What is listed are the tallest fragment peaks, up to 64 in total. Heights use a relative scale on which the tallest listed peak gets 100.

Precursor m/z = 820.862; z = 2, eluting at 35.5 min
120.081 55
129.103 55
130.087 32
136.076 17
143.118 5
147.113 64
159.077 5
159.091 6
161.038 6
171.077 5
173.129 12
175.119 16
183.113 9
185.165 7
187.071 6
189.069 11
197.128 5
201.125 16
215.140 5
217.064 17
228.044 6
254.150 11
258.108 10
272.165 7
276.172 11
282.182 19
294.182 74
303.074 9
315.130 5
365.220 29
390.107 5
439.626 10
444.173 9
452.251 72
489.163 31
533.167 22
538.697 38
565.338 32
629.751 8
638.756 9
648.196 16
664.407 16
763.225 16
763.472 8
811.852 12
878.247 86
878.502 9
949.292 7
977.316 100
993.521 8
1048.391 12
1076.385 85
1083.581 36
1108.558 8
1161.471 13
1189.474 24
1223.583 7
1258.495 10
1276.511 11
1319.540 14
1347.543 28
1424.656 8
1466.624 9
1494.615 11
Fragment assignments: 147.11 -> y1 +K, 294.18 -> y2 +F, 365.22 -> y3 +A, 452.25 -> y4 +S, 565.34 -> y5 +I, 664.41 -> y6 +V, 763.47 -> y7 +V, 878.50 -> y8 +D, 993.52 -> y9 +D, 1108.56 -> y10 +D, 1223.58 -> y11 +D, 1424.66 -> y14 +GGS, 217.06 -> b2 +M[+15.9949]S[-18.0106], 533.17 -> b6, 648.20 -> b7 +D, 763.23 -> b8 +D, 878.25 -> b9 +D, 977.32 -> b10 +V, 1076.39 -> b11 +V, 1189.47 -> b12 +I, 1276.51 -> b13 +S, 1347.54 -> b14 +A, 1494.62 -> b15 +F, 129.10 -> y1-H2O, 130.09 -> y1-NH3, 276.17 -> y2-H2O, 1258.50 -> b13-H2O, 189.07 -> a2, 1048.39 -> a11, 1161.47 -> a12, 1319.54 -> a14, 1466.62 -> a15, 811.85 -> precursor-H2O^2, 159.08 -> internal-SA, 173.13 -> internal-IS-CO, 183.11 -> internal-IS-H2O, 201.13 -> internal-IS, 120.08 -> Imm-F
Proposed peptide: M[+15.9949]S[-18.0106]GGSDDDDVVISAFK, strong, 85%
PTMs: oxidation on M1 and dehydration on S2
Monoisotopic mass: 1639.7036 Da
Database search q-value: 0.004
Neutral mass: 1639.709 Da
Order not shown by the fragments: M1-S2, G3-S5

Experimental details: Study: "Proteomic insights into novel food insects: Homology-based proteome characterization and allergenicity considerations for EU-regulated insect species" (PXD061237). For digestion, trypsin was used. Which instrument? Q Exactive HF.